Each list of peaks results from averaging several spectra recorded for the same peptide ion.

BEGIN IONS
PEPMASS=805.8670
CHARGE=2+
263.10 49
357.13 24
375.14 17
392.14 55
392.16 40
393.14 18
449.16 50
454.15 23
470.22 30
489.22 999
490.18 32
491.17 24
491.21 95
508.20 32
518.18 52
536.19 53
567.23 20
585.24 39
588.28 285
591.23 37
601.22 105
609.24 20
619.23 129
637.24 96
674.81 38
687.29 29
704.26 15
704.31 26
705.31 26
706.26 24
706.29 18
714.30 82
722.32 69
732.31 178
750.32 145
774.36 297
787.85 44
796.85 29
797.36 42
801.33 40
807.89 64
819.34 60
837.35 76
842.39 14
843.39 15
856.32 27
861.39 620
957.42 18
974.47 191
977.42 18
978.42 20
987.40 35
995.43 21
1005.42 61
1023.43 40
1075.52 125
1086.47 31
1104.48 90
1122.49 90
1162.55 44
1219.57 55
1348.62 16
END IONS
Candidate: FDEGSTISWVPC(cam)GR
Probability correct: 0.98
Mods: carbamidomethylation on C12
Formula: C70H103N19O23S
Theoretical neutral mass: 1609.7195 Da
Intensity explained: 77%
Backbone bonds with an ion: 10 of 13
What each peak is: 263.10 b2; 375.14 y3-NH3; 392.14 b3; 392.16 y3; 393.14 b3 isotope; 449.16 b4; 489.22 y4; 508.20 a5; 518.18 b5-H2O; 536.19 b5; 588.28 y5; 609.24 a6; 619.23 b6-H2O; 637.24 b6; 674.81 y12^2; 722.32 a7; 750.32 b7; 774.36 y6; 796.85 precursor-H2O^2; 797.36 precursor-H2O^2 isotope; 819.34 b8-H2O; 837.35 b8; 843.39 y7-H2O; 861.39 y7; 974.47 y8; 995.43 a9; 1005.42 b9-H2O; 1023.43 b9; 1075.52 y9; 1104.48 b10-H2O; 1122.49 b10; 1162.55 y10; 1348.62 y12

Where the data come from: The analysed material came from Zea mays. Fragmentation was carried out by CID.